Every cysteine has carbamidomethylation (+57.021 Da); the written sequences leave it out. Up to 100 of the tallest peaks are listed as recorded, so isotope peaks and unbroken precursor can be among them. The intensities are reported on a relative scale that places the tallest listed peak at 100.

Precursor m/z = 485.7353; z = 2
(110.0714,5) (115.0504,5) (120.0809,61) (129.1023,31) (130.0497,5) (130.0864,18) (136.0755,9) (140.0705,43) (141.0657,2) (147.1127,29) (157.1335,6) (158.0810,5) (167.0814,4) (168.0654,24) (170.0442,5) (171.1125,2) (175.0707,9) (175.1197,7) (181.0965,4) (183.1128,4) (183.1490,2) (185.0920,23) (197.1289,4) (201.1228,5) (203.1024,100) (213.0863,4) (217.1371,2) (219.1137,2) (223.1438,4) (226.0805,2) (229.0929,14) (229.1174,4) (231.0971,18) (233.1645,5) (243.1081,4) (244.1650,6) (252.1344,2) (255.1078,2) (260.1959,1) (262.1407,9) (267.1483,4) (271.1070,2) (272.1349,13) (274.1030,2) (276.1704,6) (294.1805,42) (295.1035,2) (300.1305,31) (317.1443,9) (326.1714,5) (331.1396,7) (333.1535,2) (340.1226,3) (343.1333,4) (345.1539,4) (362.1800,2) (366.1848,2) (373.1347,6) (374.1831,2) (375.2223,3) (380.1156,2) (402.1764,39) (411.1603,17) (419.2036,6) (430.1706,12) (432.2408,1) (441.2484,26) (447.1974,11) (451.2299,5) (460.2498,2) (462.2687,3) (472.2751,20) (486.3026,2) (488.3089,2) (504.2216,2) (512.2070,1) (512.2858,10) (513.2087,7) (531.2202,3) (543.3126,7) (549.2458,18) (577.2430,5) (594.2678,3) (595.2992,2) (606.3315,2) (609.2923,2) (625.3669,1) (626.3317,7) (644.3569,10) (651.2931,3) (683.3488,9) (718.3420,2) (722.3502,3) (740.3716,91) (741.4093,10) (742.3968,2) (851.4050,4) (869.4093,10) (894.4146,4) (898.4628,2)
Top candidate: TEGGNAFFK [99%]
PTMs: none
Formula: C44H63N11O14
Monoisotopic mass: 969.4556 Da
Error: +0.5 ppm
Matched intensity: 52%
Bonds covered: 8 of 8
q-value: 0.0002
Organism: Apis mellifera
Measured neutral mass: 969.456 Da
Order not shown by the fragments: none
Peak labels:
147.11,y1
294.18,y2
441.25,y3
512.29,y4
626.33,y5
683.35,y6
740.37,y7
869.41,y8
231.10,b2
129.10,y1-18
130.09,y1-17
276.17,y2-18
362.18,y7-17(2+)
851.41,y8-18
213.09,b2-18
512.21,b6-18
203.10,a2
115.05,GG internal
219.11,AF internal
229.09,GGN internal
243.11,GNA internal
300.13,GGNA internal
333.15,NAF internal
120.08,Imm-F

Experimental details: Sample source (organism): Apis mellifera. Proteolysis was carried out with trypsin. The instrument in this experiment was Q Exactive.